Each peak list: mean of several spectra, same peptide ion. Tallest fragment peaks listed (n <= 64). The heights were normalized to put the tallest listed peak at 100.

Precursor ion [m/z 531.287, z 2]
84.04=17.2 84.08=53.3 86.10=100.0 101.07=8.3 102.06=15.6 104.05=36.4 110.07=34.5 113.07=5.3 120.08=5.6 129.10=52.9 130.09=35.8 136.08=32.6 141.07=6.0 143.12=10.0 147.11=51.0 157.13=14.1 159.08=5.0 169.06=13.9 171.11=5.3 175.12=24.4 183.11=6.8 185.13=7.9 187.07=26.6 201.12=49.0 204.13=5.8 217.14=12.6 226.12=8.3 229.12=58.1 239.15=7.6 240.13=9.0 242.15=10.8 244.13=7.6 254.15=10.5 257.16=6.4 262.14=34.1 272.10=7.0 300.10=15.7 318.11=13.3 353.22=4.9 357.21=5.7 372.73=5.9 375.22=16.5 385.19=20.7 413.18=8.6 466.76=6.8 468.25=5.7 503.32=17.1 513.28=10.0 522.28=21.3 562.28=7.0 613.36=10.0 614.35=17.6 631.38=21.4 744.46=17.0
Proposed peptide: EGMIQKIDK
Est. probability: 0.99
Theoretical neutral mass: 1060.5587 Da | Explained intensity: 74% | Bonds covered: 8 of 8 | From protein: Spermidine/putrescine-binding periplasmic protein (potD, P0AFK9) | Taxon: Escherichia coli | Order not fixed by the main ion series: none
Peak annotations:
imm. L/I 86.10
ID internal 229.12
imm. K-NH3 84.08
y1-H2O 129.10
y1 147.11
ID-CO internal 201.12
imm. M 104.05
y1-NH3 130.09
y2 262.14
b2 187.07
y5 631.38
p-H2O²⁺ 522.28
y5-NH3 614.35
imm. E-H2O 84.04
y4 503.32
y6 744.46
y3 375.22
b3-H2O 300.10
a1 102.06
b2-H2O 169.06
b3 318.11
IQ internal 242.15
y5-H2O 613.36
b4-H2O 413.18
imm. Q 101.07
y2-H2O 244.13
y8²⁺ 466.76
QK internal 257.16
y6²⁺ 372.73
y3-H2O 357.21
a2 159.08

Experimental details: Organism of origin: Escherichia coli. The fragments were produced by HCD.